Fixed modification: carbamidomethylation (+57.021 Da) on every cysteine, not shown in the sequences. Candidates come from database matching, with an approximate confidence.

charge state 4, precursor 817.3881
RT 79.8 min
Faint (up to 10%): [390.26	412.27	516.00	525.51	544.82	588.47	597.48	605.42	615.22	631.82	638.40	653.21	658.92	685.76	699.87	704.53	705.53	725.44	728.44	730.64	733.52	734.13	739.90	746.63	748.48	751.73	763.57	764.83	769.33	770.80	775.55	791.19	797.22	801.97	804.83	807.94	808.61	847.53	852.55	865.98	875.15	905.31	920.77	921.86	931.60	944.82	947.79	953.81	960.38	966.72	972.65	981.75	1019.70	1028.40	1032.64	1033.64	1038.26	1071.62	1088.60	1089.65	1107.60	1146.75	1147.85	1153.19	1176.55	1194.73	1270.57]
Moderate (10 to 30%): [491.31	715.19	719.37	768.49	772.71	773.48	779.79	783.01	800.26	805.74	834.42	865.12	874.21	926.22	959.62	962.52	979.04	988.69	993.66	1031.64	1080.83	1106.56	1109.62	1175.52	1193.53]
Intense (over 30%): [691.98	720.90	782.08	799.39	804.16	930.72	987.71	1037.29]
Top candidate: DGEDFKRPSSVSGSIPSINVSGSQDNNTTNR selected as M+1 (0.70); alternatively DGEDFKRPSSVSGSIPSIN(+0.98)VSGSQDNNTTNR (0.15)
Source protein: Penicillin binding protein 2 (pbpB, A0A0H3KCS5) | Residues: 659-689 | Taxon: Staphylococcus aureus
Fragment annotation under the best match:
390.26 → y3
491.31 → y4
605.42 → y5
691.98 → b20^3+
719.37 → y6
720.90 → b21^3+
782.08 → b15^2+
804.16 → y15^2+
834.42 → y7
852.55 → y16^2+
865.12 → b17-H2O^2+
874.21 → b17^2+
930.72 → b18^2+
962.52 → y8
987.71 → b19^2+
1037.29 → b20^2+
1080.83 → b21^2+
1106.56 → y10
1107.60 → y10 isotope
1175.52 → y11-H2O
1193.53 → y11

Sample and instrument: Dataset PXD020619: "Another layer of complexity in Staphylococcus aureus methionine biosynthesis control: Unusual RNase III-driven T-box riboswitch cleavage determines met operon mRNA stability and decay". Sample source (organism): Staphylococcus aureus subsp. aureus str. Newman. Protein digestion was performed with trypsin. Tandem mass spectra were obtained by CID. Fragments were measured at unit resolution, so match them within 0.5 m/z.